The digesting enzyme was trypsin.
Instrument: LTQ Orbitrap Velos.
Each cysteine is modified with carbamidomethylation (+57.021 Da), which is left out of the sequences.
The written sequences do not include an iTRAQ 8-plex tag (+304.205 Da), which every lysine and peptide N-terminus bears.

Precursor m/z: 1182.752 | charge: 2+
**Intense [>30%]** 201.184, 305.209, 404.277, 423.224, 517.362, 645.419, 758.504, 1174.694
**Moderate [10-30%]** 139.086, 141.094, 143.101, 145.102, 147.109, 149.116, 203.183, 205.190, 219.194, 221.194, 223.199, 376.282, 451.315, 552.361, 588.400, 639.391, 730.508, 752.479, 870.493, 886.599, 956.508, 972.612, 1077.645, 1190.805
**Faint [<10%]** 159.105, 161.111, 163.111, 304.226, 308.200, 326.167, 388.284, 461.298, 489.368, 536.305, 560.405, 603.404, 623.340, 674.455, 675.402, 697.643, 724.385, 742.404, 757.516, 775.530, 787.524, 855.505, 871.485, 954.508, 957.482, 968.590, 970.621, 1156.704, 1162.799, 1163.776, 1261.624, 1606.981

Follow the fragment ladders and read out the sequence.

The 2+ precursor at m/z 1182.752 corresponds to a neutral mass of 2363.489 Da.

y series, read from the C-terminus, beginning at water plus a proton (19.018):
y1 451.315: +432.297 = K(+304.21)
y2 552.361: +101.046 = T
y3 639.391: +87.030 = S
y4 752.479: +113.088 = L/I
y ion 1077.645: +325.166 = a gap, left open
y ion 1174.694: +97.049 = P
y ion 1606.981: +432.287 = K(+304.21)
Between the last y ion and the whole peptide (MH+): 757.52 = a gap, left open

The b series is read from the N-terminus and starts from a proton (1.007):
b1 404.277: +403.270 = V with the terminal +304.21
b2 517.362: +113.085 = L/I
b3 588.400: +71.038 = A
b4 645.419: +57.019 = G
b5 758.504: +113.085 = L/I
b6 1190.805: +432.301 = K(+304.21)

Result: VLAGLKP<gap 325.166>LSTK, incomplete where a mass is shown. Each L may be isoleucine.

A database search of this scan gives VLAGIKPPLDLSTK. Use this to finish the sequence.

PLD accounts for the 325.166 gap (calc. 325.164).
Peptide mass: 2363.492 Da (calculated).

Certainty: very strong, 99%
Fragment assignments: 305.209 tag ion, 326.167 int(PLD), 376.282 a1, 404.277 b1, 423.224 int(PPLD), 451.315 y1, 489.368 a2, 517.362 b2, 536.305 int(PPLDL), 552.361 y2, 560.405 a3, 588.400 b3, 623.340 int(PPLDLS), 639.391 y3, 645.419 b4, 730.508 a5, 752.479 y4, 758.504 b5, 972.612 y13-NH3++, 1077.645 y7, 1162.799 a6, 1174.694 y8, 1190.805 b6, 1606.981 y9